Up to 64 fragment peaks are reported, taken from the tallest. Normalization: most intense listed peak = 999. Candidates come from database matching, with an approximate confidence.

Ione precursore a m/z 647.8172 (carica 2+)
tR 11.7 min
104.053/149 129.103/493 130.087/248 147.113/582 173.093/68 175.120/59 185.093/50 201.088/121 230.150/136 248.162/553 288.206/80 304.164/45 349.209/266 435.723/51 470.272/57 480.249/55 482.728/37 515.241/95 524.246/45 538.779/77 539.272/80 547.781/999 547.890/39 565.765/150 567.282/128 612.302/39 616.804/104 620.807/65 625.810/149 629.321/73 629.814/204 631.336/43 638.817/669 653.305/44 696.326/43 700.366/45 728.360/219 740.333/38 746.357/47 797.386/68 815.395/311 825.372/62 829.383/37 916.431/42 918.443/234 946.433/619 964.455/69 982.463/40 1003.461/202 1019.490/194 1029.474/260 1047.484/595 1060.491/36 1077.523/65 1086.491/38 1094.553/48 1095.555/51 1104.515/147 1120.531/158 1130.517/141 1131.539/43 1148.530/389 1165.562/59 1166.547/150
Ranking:
  AELREESMTTK | 90%
Calculated mass: 1293.6235 Da
Mass error: -2.8 ppm
Share of listed intensity explained: 81%
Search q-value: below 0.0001
From protein: DNA-directed RNA polymerase subunit beta' (rpoC, A0A4P6HIE3)
Protein positions: 206-216
Order not fixed by the main ion series: L3-R4
Fragment ions: 547.78 = y(9)++, 638.82 = prec-H2O++, 946.43 = b(8), 1047.48 = b(9), 147.11 = y(1), 248.16 = y(2), 129.10 = y(1)-H2O, 1148.53 = b(10), 815.40 = b(7), 349.21 = y(3), 1029.47 = b(9)-H2O, 130.09 = y(1)-NH3, 918.44 = a(8), 728.36 = b(6), 1019.49 = a(9), 1120.53 = a(10), 565.77 = b(10)-H2O++, 104.05 = immonium M, 1130.52 = b(10)-H2O, 230.15 = y(2)-H2O, 567.28 = y(5), 201.09 = b(2), 515.24 = b(9)-H2O++, 539.27 = y(9)-NH3++, 538.78 = y(9)-H2O++, 797.39 = b(7)-H2O, 173.09 = a(2), 1077.52 = y(9)-NH3, 825.37 = y(7), 470.27 = b(4), 480.25 = y(4), 1095.56 = y(9) isotope, 1094.55 = y(9), 524.25 = b(9)++, 700.37 = a(6), 696.33 = y(6), 612.30 = y(10)++, 482.73 = y(8)-NH3++

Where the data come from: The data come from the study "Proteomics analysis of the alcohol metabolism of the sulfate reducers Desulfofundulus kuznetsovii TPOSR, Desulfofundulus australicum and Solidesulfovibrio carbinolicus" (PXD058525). The sample: material: cells; genotype: wild type; treatment: electron donor: methanol; dose: 20 mM; medium: sulfate basal medium with cobalt and vitamin B12; time: mid-exponential phase. Protein cleavage by trypsin. Acquired on Orbitrap Exploris 480 with HCD.